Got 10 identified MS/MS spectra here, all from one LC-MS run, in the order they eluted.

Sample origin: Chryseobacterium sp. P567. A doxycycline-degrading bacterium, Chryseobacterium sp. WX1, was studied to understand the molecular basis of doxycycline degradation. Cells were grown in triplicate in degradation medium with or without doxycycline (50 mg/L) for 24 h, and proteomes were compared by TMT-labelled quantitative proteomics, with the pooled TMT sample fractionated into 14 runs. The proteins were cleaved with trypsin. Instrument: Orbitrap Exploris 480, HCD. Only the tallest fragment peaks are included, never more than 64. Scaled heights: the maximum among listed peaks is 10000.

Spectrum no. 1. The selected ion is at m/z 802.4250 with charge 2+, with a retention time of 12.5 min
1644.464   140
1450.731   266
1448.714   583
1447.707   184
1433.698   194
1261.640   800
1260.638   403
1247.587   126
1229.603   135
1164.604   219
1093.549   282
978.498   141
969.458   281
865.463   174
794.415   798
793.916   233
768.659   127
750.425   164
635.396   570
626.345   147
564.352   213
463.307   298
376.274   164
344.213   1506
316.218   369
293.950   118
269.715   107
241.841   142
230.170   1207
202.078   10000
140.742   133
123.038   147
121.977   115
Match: (tmt)-NPANNNDATSK(tmt)
Assignment confidence: almost certain
Alternative assignments: n/a
Fragment matches:
1644.464   140 (?)
1450.731   266 (?)
1448.714   583 (?)
1447.707   184 (?)
1433.698   194 (?)
1261.640   800 (?)
1260.638   403 (y10)
1247.587   126 (?)
1229.603   135 (?)
1164.604   219 (?)
1093.549   282 (?)
978.498   141 (y7)
969.458   281 (b7)
865.463   174 (?)
794.415   798 (?)
793.916   233 (p-NH3 2+)
768.659   127 (?)
750.425   164 (y5)
635.396   570 (y4)
626.345   147 (b4)
564.352   213 (y3)
463.307   298 (y2)
376.274   164 (y1)
344.213   1506 (b1)
316.218   369 (a1)
293.950   118 (?)
269.715   107 (?)
241.841   142 (?)
230.170   1207 (intact tag)
202.078   10000 (?)
140.742   133 (?)
123.038   147 (?)
121.977   115 (?)

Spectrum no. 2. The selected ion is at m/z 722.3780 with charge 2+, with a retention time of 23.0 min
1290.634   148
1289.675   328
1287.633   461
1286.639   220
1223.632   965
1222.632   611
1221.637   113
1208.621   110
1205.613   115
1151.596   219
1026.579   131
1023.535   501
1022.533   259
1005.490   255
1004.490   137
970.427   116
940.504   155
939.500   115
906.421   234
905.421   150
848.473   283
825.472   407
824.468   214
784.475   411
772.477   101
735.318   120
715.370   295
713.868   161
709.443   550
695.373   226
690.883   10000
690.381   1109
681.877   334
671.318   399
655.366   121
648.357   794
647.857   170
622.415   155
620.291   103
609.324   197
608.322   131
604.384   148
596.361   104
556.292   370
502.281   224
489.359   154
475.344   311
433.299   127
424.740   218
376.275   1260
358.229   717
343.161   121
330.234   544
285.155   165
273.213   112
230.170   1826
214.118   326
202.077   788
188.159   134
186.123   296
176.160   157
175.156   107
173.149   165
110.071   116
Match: (tmt)-QM(ox)DDSFVK(tmt)
Assignment confidence: highly likely
Alternative assignments: n/a
Fragment matches:
1290.634   148 (?)
1289.675   328 (?)
1287.633   461 (?)
1286.639   220 (?)
1223.632   965 (?)
1222.632   611 (?)
1221.637   113 (?)
1208.621   110 (?)
1205.613   115 (?)
1151.596   219 (?)
1026.579   131 (?)
1023.535   501 (?)
1022.533   259 (y7-CH4SO)
1005.490   255 (?)
1004.490   137 (b7-CH4SO)
970.427   116 (?)
940.504   155 (?)
939.500   115 (y6)
906.421   234 (?)
905.421   150 (b6-CH4SO)
848.473   283 (?)
825.472   407 (?)
824.468   214 (y5)
784.475   411 (?)
772.477   101 (?)
735.318   120 (b4)
715.370   295 (?)
713.868   161 (p-NH3 2+)
709.443   550 (y4)
695.373   226 (?)
690.883   10000 (?)
690.381   1109 (p-CH4SO 2+)
681.877   334 (?)
671.318   399 (b4-CH4SO)
655.366   121 (?)
648.357   794 (?)
647.857   170 (?)
622.415   155 (y3)
620.291   103 (b3)
609.324   197 (?)
608.322   131 (?)
604.384   148 (?)
596.361   104 (?)
556.292   370 (b3-CH4SO)
502.281   224 (?)
489.359   154 (?)
475.344   311 (y2)
433.299   127 (?)
424.740   218 (?)
376.275   1260 (y1)
358.229   717 (b1)
343.161   121 (?)
330.234   544 (a1)
285.155   165 (?)
273.213   112 (?)
230.170   1826 (intact tag)
214.118   326 (?)
202.077   788 (?)
188.159   134 (?)
186.123   296 (?)
176.160   157 (?)
175.156   107 (?)
173.149   165 (?)
110.071   116 (?)

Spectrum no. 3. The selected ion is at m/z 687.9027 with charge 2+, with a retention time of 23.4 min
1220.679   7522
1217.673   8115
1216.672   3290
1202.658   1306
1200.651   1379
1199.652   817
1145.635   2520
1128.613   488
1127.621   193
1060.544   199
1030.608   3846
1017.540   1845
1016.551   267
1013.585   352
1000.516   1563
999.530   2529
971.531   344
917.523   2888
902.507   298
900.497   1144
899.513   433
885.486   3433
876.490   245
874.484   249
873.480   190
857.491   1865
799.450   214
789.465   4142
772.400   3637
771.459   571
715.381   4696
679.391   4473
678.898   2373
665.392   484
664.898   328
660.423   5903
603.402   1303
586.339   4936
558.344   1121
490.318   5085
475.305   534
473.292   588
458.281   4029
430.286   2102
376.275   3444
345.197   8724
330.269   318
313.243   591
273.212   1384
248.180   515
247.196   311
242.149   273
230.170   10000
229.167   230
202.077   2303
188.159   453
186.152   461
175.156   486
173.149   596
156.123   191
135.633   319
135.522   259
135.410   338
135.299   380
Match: (tmt)-DLQEGINK(tmt)
Assignment confidence: almost certain
Alternative assignments: n/a
Fragment matches:
1220.679   7522 (?)
1217.673   8115 (?)
1216.672   3290 (?)
1202.658   1306 (?)
1200.651   1379 (?)
1199.652   817 (?)
1145.635   2520 (?)
1128.613   488 (?)
1127.621   193 (?)
1060.544   199 (?)
1030.608   3846 (y7)
1017.540   1845 (?)
1016.551   267 (?)
1013.585   352 (y7-NH3)
1000.516   1563 (?)
999.530   2529 (b7)
971.531   344 (a7)
917.523   2888 (y6)
902.507   298 (?)
900.497   1144 (y6-NH3)
899.513   433 (y6-H2O)
885.486   3433 (b6)
876.490   245 (?)
874.484   249 (?)
873.480   190 (?)
857.491   1865 (a6)
799.450   214 (?)
789.465   4142 (y5)
772.400   3637 (b5)
771.459   571 (y5-H2O)
715.381   4696 (b4)
679.391   4473 (p-NH3 2+)
678.898   2373 (p-H2O 2+)
665.392   484 (?)
664.898   328 (?)
660.423   5903 (y4)
603.402   1303 (y3)
586.339   4936 (b3)
558.344   1121 (a3)
490.318   5085 (y2)
475.305   534 (?)
473.292   588 (y2-NH3)
458.281   4029 (b2)
430.286   2102 (a2)
376.275   3444 (y1)
345.197   8724 (b1)
330.269   318 (?)
313.243   591 (?)
273.212   1384 (?)
248.180   515 (?)
247.196   311 (?)
242.149   273 (internal LQ)
230.170   10000 (intact tag)
229.167   230 (?)
202.077   2303 (?)
188.159   453 (?)
186.152   461 (?)
175.156   486 (?)
173.149   596 (?)
156.123   191 (?)
135.633   319 (?)
135.522   259 (?)
135.410   338 (?)
135.299   380 (?)

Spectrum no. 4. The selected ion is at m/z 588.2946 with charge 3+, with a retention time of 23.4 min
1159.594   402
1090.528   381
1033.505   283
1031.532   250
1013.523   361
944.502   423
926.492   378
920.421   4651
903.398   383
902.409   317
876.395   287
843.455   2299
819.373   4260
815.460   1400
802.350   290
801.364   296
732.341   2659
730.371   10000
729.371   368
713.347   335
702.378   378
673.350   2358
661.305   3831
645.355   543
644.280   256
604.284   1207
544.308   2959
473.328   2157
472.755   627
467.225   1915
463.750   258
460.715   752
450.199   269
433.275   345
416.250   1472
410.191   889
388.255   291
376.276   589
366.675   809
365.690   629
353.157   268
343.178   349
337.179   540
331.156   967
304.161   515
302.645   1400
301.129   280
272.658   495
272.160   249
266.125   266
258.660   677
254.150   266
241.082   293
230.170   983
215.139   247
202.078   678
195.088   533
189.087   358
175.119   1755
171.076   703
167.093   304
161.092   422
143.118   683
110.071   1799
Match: (tmt)-WQEGITSAGHYER
Assignment confidence: almost certain
Alternative assignments: n/a
Fragment matches:
1159.594   402 (b9)
1090.528   381 (y10)
1033.505   283 (y9)
1031.532   250 (b7)
1013.523   361 (b7-H2O)
944.502   423 (b6)
926.492   378 (b6-H2O)
920.421   4651 (y8)
903.398   383 (y8-NH3)
902.409   317 (y8-H2O)
876.395   287 (?)
843.455   2299 (b5)
819.373   4260 (y7)
815.460   1400 (a5)
802.350   290 (y7-NH3)
801.364   296 (y7-H2O)
732.341   2659 (y6)
730.371   10000 (b4)
729.371   368 (?)
713.347   335 (b4-NH3)
702.378   378 (a4)
673.350   2358 (b3)
661.305   3831 (y5)
645.355   543 (a3)
644.280   256 (y5-NH3)
604.284   1207 (y4)
544.308   2959 (b2)
473.328   2157 (?)
472.755   627 (?)
467.225   1915 (y3)
463.750   258 (?)
460.715   752 (y8 2+)
450.199   269 (y3-NH3)
433.275   345 (?)
416.250   1472 (b1)
410.191   889 (y7 2+)
388.255   291 (a1)
376.276   589 (?)
366.675   809 (y6 2+)
365.690   629 (?)
353.157   268 (internal SAGH)
343.178   349 (?)
337.179   540 (?)
331.156   967 (y5 2+)
304.161   515 (y2)
302.645   1400 (y4 2+)
301.129   280 (internal HY)
272.658   495 (?)
272.160   249 (internal GIT)
266.125   266 (internal AGH)
258.660   677 (?)
254.150   266 (internal GIT-H2O)
241.082   293 (?)
230.170   983 (intact tag)
215.139   247 (internal IT)
202.078   678 (?)
195.088   533 (internal GH)
189.087   358 (internal TS)
175.119   1755 (y1)
171.076   703 (internal TS-H2O)
167.093   304 (internal GH-CO)
161.092   422 (internal TS-CO)
143.118   683 (?)
110.071   1799 (imm(H))

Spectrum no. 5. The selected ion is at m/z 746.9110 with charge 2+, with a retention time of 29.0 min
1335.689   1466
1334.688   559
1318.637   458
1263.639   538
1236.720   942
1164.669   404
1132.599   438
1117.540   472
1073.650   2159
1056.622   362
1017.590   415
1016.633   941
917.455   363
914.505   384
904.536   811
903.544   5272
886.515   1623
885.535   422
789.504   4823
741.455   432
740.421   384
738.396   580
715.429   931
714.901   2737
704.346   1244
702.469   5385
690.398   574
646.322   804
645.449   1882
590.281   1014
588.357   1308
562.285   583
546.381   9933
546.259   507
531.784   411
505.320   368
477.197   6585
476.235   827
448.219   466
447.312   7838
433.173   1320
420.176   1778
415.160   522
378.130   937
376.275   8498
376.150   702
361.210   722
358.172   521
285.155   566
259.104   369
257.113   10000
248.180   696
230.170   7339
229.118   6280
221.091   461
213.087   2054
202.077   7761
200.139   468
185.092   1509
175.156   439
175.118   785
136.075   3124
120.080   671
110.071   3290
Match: (tmt)-MDIDVNAEK(tmt)
Assignment confidence: highly likely
Alternative assignments: n/a
Fragment matches:
1335.689   1466 (?)
1334.688   559 (?)
1318.637   458 (?)
1263.639   538 (?)
1236.720   942 (?)
1164.669   404 (?)
1132.599   438 (y8)
1117.540   472 (b8)
1073.650   2159 (?)
1056.622   362 (?)
1017.590   415 (y7)
1016.633   941 (?)
917.455   363 (b6)
914.505   384 (?)
904.536   811 (?)
903.544   5272 (?)
886.515   1623 (?)
885.535   422 (?)
789.504   4823 (?)
741.455   432 (?)
740.421   384 (?)
738.396   580 (p-NH3 2+)
715.429   931 (?)
714.901   2737 (?)
704.346   1244 (b4)
702.469   5385 (?)
690.398   574 (y4)
646.322   804 (?)
645.449   1882 (?)
590.281   1014 (?)
588.357   1308 (?)
562.285   583 (?)
546.381   9933 (?)
546.259   507 (?)
531.784   411 (?)
505.320   368 (y2)
477.197   6585 (?)
476.235   827 (b2)
448.219   466 (?)
447.312   7838 (?)
433.173   1320 (?)
420.176   1778 (?)
415.160   522 (?)
378.130   937 (?)
376.275   8498 (y1)
376.150   702 (?)
361.210   722 (b1)
358.172   521 (?)
285.155   566 (?)
259.104   369 (?)
257.113   10000 (?)
248.180   696 (?)
230.170   7339 (intact tag)
229.118   6280 (?)
221.091   461 (?)
213.087   2054 (?)
202.077   7761 (?)
200.139   468 (?)
185.092   1509 (?)
175.156   439 (?)
175.118   785 (?)
136.075   3124 (?)
120.080   671 (?)
110.071   3290 (?)

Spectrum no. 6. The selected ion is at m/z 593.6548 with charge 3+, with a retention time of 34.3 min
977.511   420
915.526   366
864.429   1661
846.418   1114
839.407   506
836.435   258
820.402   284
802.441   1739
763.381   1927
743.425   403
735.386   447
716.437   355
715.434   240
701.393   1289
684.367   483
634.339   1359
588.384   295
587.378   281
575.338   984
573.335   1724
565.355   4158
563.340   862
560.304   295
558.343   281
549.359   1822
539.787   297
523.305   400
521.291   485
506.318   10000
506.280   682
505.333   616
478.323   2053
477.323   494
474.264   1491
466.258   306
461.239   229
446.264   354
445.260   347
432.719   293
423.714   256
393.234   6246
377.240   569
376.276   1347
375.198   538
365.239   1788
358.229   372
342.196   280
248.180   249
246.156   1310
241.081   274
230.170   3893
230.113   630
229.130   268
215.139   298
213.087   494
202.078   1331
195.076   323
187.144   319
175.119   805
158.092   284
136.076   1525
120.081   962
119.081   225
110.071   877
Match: (tmt)-FEQETLTQVVEAR
Assignment confidence: almost certain
Alternative assignments: n/a
Fragment matches:
977.511   420 (b6)
915.526   366 (y8)
864.429   1661 (b5)
846.418   1114 (b5-H2O)
839.407   506 (?)
836.435   258 (a5)
820.402   284 (?)
802.441   1739 (y7)
763.381   1927 (b4)
743.425   403 (?)
735.386   447 (a4)
716.437   355 (?)
715.434   240 (?)
701.393   1289 (y6)
684.367   483 (y6-NH3)
634.339   1359 (b3)
588.384   295 (?)
587.378   281 (?)
575.338   984 (?)
573.335   1724 (y5)
565.355   4158 (?)
563.340   862 (?)
560.304   295 (?)
558.343   281 (?)
549.359   1822 (?)
539.787   297 (?)
523.305   400 (?)
521.291   485 (?)
506.318   10000 (?)
506.280   682 (b2)
505.333   616 (?)
478.323   2053 (?)
477.323   494 (?)
474.264   1491 (y4)
466.258   306 (?)
461.239   229 (?)
446.264   354 (?)
445.260   347 (?)
432.719   293 (?)
423.714   256 (?)
393.234   6246 (?)
377.240   569 (b1)
376.276   1347 (?)
375.198   538 (y3)
365.239   1788 (?)
358.229   372 (?)
342.196   280 (y6-H2O 2+)
248.180   249 (?)
246.156   1310 (y2)
241.081   274 (?)
230.170   3893 (intact tag)
230.113   630 (?)
229.130   268 (y2-NH3)
215.139   298 (?)
213.087   494 (?)
202.078   1331 (?)
195.076   323 (?)
187.144   319 (?)
175.119   805 (y1)
158.092   284 (y1-NH3)
136.076   1525 (?)
120.081   962 (imm(F))
119.081   225 (?)
110.071   877 (?)

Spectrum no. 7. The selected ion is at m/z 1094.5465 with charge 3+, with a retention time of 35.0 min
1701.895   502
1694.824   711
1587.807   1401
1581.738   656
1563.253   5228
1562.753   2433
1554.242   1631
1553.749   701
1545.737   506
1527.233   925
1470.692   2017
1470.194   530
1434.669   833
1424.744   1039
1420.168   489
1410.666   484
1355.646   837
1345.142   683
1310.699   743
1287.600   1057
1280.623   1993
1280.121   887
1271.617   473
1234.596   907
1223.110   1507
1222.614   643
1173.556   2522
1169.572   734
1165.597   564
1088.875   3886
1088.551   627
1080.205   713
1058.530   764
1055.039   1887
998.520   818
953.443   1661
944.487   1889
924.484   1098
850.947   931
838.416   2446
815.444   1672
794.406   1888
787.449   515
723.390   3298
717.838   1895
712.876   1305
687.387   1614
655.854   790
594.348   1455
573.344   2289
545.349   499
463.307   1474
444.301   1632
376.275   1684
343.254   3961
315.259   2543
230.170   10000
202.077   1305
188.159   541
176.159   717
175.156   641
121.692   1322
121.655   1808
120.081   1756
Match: (tmt)-ITENQENDNFFIYNK(tmt)DDEMSK(tmt)
Assignment confidence: almost certain
Alternative assignments: n/a
Fragment matches:
1701.895   502 (?)
1694.824   711 (b12)
1587.807   1401 (y9)
1581.738   656 (b11)
1563.253   5228 (?)
1562.753   2433 (?)
1554.242   1631 (?)
1553.749   701 (a11)
1545.737   506 (?)
1527.233   925 (?)
1470.692   2017 (?)
1470.194   530 (y20 2+)
1434.669   833 (b10)
1424.744   1039 (y8)
1420.168   489 (?)
1410.666   484 (y19-H2O 2+)
1355.646   837 (?)
1345.142   683 (?)
1310.699   743 (y7)
1287.600   1057 (b9)
1280.623   1993 (b17 2+ 13C)
1280.121   887 (b17 2+)
1271.617   473 (b17-NH3 2+)
1234.596   907 (?)
1223.110   1507 (b16 2+ 13C)
1222.614   643 (b16 2+)
1173.556   2522 (b8)
1169.572   734 (y15 2+)
1165.597   564 (?)
1088.875   3886 (p-NH3 3+)
1088.551   627 (p-H2O 3+)
1080.205   713 (?)
1058.530   764 (b7)
1055.039   1887 (y13 2+)
998.520   818 (?)
953.443   1661 (y6)
944.487   1889 (b6)
924.484   1098 (y11 2+)
850.947   931 (y10 2+)
838.416   2446 (y5)
815.444   1672 (b5)
794.406   1888 (y9 2+)
787.449   515 (a5)
723.390   3298 (y4)
717.838   1895 (?)
712.876   1305 (y8 2+)
687.387   1614 (b4)
655.854   790 (y7 2+)
594.348   1455 (y3)
573.344   2289 (b3)
545.349   499 (a3)
463.307   1474 (y2)
444.301   1632 (b2)
376.275   1684 (y1)
343.254   3961 (b1)
315.259   2543 (a1)
230.170   10000 (intact tag)
202.077   1305 (?)
188.159   541 (?)
176.159   717 (?)
175.156   641 (?)
121.692   1322 (?)
121.655   1808 (?)
120.081   1756 (imm(F))

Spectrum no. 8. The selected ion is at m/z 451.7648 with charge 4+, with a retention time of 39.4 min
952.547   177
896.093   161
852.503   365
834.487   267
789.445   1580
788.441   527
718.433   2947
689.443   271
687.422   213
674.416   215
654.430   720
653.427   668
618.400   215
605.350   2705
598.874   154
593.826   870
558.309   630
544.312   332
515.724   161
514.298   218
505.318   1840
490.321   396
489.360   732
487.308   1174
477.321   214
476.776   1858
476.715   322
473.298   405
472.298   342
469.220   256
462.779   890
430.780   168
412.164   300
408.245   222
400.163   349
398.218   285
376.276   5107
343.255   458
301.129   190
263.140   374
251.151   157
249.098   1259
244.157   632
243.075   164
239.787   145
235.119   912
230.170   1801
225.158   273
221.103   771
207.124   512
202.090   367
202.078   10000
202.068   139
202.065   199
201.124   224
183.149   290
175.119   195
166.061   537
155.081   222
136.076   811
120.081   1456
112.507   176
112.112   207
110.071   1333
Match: (tmt)-LFDIPHYALEK(tmt)
Assignment confidence: almost certain
Alternative assignments: n/a
Fragment matches:
952.547   177 (b6)
896.093   161 (?)
852.503   365 (y5)
834.487   267 (y5-H2O)
789.445   1580 (?)
788.441   527 (?)
718.433   2947 (b4)
689.443   271 (y4)
687.422   213 (?)
674.416   215 (?)
654.430   720 (?)
653.427   668 (?)
618.400   215 (y3)
605.350   2705 (b3)
598.874   154 (?)
593.826   870 (b8 2+)
558.309   630 (b7 2+)
544.312   332 (?)
515.724   161 (?)
514.298   218 (?)
505.318   1840 (y2)
490.321   396 (b2)
489.360   732 (?)
487.308   1174 (y2-H2O)
477.321   214 (?)
476.776   1858 (b6 2+)
476.715   322 (?)
473.298   405 (?)
472.298   342 (?)
469.220   256 (internal PHYA)
462.779   890 (?)
430.780   168 (?)
412.164   300 (?)
408.245   222 (?)
400.163   349 (?)
398.218   285 (?)
376.276   5107 (y1)
343.255   458 (b1)
301.129   190 (internal HY)
263.140   374 (?)
251.151   157 (?)
249.098   1259 (?)
244.157   632 (y2-H2O 2+)
243.075   164 (?)
239.787   145 (?)
235.119   912 (internal PH)
230.170   1801 (intact tag)
225.158   273 (?)
221.103   771 (?)
207.124   512 (internal PH-CO)
202.090   367 (?)
202.078   10000 (?)
202.068   139 (?)
202.065   199 (?)
201.124   224 (?)
183.149   290 (?)
175.119   195 (?)
166.061   537 (?)
155.081   222 (?)
136.076   811 (imm(Y))
120.081   1456 (imm(F))
112.507   176 (?)
112.112   207 (?)
110.071   1333 (imm(H))

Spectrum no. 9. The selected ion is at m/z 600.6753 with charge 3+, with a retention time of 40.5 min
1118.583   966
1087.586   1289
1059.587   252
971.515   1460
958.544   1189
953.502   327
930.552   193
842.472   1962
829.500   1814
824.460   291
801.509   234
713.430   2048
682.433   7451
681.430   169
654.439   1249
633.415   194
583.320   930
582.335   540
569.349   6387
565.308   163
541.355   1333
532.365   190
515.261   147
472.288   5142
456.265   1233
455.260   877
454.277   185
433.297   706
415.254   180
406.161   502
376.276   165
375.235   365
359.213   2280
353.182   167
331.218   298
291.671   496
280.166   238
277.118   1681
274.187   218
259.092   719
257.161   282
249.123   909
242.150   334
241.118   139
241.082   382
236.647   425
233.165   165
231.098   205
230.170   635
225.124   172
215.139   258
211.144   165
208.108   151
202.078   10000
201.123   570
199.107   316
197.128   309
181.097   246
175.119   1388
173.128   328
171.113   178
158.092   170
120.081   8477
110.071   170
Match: (tmt)-EPLIFEEIQPTVR
Assignment confidence: almost certain
Alternative assignments: n/a
Fragment matches:
1118.583   966 (y9)
1087.586   1289 (b7)
1059.587   252 (a7)
971.515   1460 (y8)
958.544   1189 (b6)
953.502   327 (y8-H2O)
930.552   193 (a6)
842.472   1962 (y7)
829.500   1814 (b5)
824.460   291 (y7-H2O)
801.509   234 (a5)
713.430   2048 (y6)
682.433   7451 (b4)
681.430   169 (?)
654.439   1249 (a4)
633.415   194 (?)
583.320   930 (y5-NH3)
582.335   540 (y5-H2O)
569.349   6387 (b3)
565.308   163 (?)
541.355   1333 (a3)
532.365   190 (?)
515.261   147 (?)
472.288   5142 (y4)
456.265   1233 (b2)
455.260   877 (y4-NH3)
454.277   185 (y4-H2O)
433.297   706 (?)
415.254   180 (?)
406.161   502 (internal FEE)
376.276   165 (?)
375.235   365 (y3)
359.213   2280 (b1)
353.182   167 (?)
331.218   298 (a1)
291.671   496 (y5-H2O 2+)
280.166   238 (?)
277.118   1681 (internal FE)
274.187   218 (y2)
259.092   719 (internal EE)
257.161   282 (y2-NH3)
249.123   909 (internal FE-CO)
242.150   334 (internal IQ)
241.118   139 (?)
241.082   382 (internal EE-H2O)
236.647   425 (y4 2+)
233.165   165 (?)
231.098   205 (internal EE-CO)
230.170   635 (intact tag)
225.124   172 (?)
215.139   258 (?)
211.144   165 (internal PL)
208.108   151 (?)
202.078   10000 (?)
201.123   570 (internal TV)
199.107   316 (internal PT)
197.128   309 (?)
181.097   246 (internal PT-H2O)
175.119   1388 (y1)
173.128   328 (internal TV-CO)
171.113   178 (internal PT-CO)
158.092   170 (y1-NH3)
120.081   8477 (imm(F))
110.071   170 (?)

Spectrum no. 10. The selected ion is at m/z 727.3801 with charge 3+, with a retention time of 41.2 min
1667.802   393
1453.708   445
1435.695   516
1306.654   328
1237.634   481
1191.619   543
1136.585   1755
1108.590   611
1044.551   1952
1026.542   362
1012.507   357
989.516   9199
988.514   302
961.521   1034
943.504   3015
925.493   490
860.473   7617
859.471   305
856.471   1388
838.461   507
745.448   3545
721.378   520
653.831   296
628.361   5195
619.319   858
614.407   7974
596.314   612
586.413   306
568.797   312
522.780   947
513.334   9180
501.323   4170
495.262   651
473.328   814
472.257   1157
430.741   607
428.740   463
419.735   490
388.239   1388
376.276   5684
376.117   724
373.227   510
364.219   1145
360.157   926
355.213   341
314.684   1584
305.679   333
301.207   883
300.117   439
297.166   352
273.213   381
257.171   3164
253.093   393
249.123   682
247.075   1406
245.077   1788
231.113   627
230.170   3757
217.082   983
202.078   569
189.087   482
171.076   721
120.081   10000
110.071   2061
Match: (tmt)-ASILMDEFTSDIDHK(tmt)
Assignment confidence: almost certain
Alternative assignments: n/a
Fragment matches:
1667.802   393 (b13)
1453.708   445 (?)
1435.695   516 (y10)
1306.654   328 (b10-H2O)
1237.634   481 (b9)
1191.619   543 (y8)
1136.585   1755 (b8)
1108.590   611 (a8)
1044.551   1952 (y7)
1026.542   362 (y7-H2O)
1012.507   357 (?)
989.516   9199 (b7)
988.514   302 (?)
961.521   1034 (a7)
943.504   3015 (y6)
925.493   490 (y6-H2O)
860.473   7617 (b6)
859.471   305 (?)
856.471   1388 (y5)
838.461   507 (y5-H2O)
745.448   3545 (b5)
721.378   520 (p-H2O 3+)
653.831   296 (?)
628.361   5195 (y3)
619.319   858 (?)
614.407   7974 (b4)
596.314   612 (y8 2+)
586.413   306 (a4)
568.797   312 (?)
522.780   947 (y7 2+)
513.334   9180 (y2)
501.323   4170 (b3)
495.262   651 (?)
473.328   814 (a3)
472.257   1157 (y6 2+)
430.741   607 (?)
428.740   463 (y5 2+)
419.735   490 (y5-H2O 2+)
388.239   1388 (b2)
376.276   5684 (y1)
376.117   724 (internal MDE)
373.227   510 (?)
364.219   1145 (?)
360.157   926 (internal LMD)
355.213   341 (?)
314.684   1584 (y3 2+)
305.679   333 (y3-H2O 2+)
301.207   883 (b1)
300.117   439 (?)
297.166   352 (?)
273.213   381 (a1)
257.171   3164 (y2 2+)
253.093   393 (internal DH)
249.123   682 (internal FT)
247.075   1406 (internal MD)
245.077   1788 (internal DE)
231.113   627 (internal FT-H2O)
230.170   3757 (intact tag)
217.082   983 (internal DE-CO)
202.078   569 (?)
189.087   482 (internal TS)
171.076   721 (internal TS-H2O)
120.081   10000 (imm(F))
110.071   2061 (imm(H))